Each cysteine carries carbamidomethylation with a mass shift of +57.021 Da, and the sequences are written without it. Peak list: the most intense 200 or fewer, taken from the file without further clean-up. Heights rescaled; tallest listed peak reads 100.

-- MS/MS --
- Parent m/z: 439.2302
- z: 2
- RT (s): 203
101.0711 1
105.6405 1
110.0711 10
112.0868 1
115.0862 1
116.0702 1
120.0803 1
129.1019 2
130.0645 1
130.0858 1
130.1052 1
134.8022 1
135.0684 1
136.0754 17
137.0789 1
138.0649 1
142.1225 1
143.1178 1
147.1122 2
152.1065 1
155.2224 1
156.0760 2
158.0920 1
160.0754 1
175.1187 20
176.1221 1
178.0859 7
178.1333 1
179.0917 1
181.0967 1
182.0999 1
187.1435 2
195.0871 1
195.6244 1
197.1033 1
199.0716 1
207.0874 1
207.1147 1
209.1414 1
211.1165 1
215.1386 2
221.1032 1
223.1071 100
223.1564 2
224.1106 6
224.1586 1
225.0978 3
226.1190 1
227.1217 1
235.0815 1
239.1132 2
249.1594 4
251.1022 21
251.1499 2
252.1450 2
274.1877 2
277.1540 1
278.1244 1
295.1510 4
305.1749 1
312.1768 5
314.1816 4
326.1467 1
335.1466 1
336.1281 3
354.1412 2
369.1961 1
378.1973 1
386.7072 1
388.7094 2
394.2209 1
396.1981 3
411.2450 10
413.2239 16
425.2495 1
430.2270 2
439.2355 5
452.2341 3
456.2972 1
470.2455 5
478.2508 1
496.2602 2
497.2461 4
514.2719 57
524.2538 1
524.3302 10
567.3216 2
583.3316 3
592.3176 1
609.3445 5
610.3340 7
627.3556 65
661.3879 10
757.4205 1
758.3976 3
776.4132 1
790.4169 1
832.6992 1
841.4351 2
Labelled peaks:
- y1 +R, 175.1187
- y2 +H, 312.1768
- y3 +T, 413.2239
- y4 +T, 514.2719
- y5 +L, 627.3556
- y5++, 314.1816
- y6 +Y, 790.4169
- b2 +SY, 251.1022
- y1-NH3, 158.0920
- y2-NH3, 295.1510
- y3-NH3, 396.1981
- y4-H2O, 496.2602
- y4-NH3, 497.2461
- y5-H2O, 609.3445
- y5-NH3, 610.3340
- y5-H2O++, 305.1749
- y6-H2O++, 386.7072
- a2, 223.1071
- precursor-H2O++, 430.2270
- int. LT-CO, 187.1435
- int. TH-CO, 211.1165
- int. LT, 215.1386
- int. TH-H2O, 221.1032
- int. TH, 239.1132
- int. YL-CO, 249.1594
- int. YL, 277.1540
- H immonium, 110.0711
- R-NH3 immonium, 112.0868
- Y immonium, 136.0754
- Y immonium isotope, 137.0789
- y1 isotope, 176.1221
- a2 isotope, 224.1106
Suggested sequence: SYLTTHR, secure
PTMs: none; Calculated mass: 876.4454 Da; Precursor mass error: +0.5 ppm; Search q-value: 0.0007; Order taken from the database: none

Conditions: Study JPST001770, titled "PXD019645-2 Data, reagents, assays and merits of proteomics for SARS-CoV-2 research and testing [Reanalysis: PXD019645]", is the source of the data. Cleaved with trypsin. Run on Orbitrap Fusion Lumos.